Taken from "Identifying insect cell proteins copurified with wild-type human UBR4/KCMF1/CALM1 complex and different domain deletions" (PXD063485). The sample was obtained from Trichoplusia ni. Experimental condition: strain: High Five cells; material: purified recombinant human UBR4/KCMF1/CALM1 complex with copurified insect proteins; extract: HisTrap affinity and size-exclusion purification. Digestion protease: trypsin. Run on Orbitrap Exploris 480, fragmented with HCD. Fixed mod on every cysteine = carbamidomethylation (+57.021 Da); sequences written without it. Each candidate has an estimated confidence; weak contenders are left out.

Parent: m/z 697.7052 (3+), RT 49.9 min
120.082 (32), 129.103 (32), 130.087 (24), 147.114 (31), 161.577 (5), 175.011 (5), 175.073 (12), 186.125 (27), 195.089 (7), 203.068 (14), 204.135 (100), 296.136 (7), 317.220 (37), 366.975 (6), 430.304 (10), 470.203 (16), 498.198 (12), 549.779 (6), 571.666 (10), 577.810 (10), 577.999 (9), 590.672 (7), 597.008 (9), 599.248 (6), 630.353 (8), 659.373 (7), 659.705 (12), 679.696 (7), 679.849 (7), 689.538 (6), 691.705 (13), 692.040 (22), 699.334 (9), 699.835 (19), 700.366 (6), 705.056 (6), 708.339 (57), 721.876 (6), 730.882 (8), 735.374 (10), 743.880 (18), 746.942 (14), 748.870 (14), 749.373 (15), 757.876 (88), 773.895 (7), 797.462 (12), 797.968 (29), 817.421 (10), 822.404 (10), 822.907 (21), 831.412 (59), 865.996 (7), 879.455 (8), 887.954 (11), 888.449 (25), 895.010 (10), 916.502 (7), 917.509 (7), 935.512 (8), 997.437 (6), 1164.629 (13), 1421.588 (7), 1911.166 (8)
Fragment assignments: 147.114 is y1, 204.135 is y2, 317.220 is y3, 430.304 is y4, 746.942 is y13^2, 797.462 is y14^2, 865.996 is y15^2, 630.353 is y17^3, 203.068 is b2, 498.198 is b5, 599.248 is b6, 708.339 is b13^2, 757.876 is b14^2, 831.412 is b15^2, 887.954 is b16^2, 129.103 is y1-H2O, 130.087 is y1-NH3, 186.125 is y2-H2O, 699.334 is b13-H2O^2, 699.835 is b13-NH3^2, 748.870 is b14-H2O^2, 822.404 is b15-H2O^2, 822.907 is b15-NH3^2, 175.073 is a2, 470.203 is a5, 691.705 is p-H2O^3, 692.040 is p-NH3^3, 195.089 is internal GH, 296.136 is internal TGH, 120.082 is Imm-F, 749.373 is b14-H2O^2+i
Sequences that fit:
#1 DSTGHTFATRLNNVFIIGK (secure, 99%)
Mods: none | Bonds covered: 10 of 18 | Protein match: 40S ribosomal protein S4 (LOC113495374, A0A7E5VNH5) | Position in protein: 212-230 | Organism: Trichoplusia ni | Observed mass: 2090.094 Da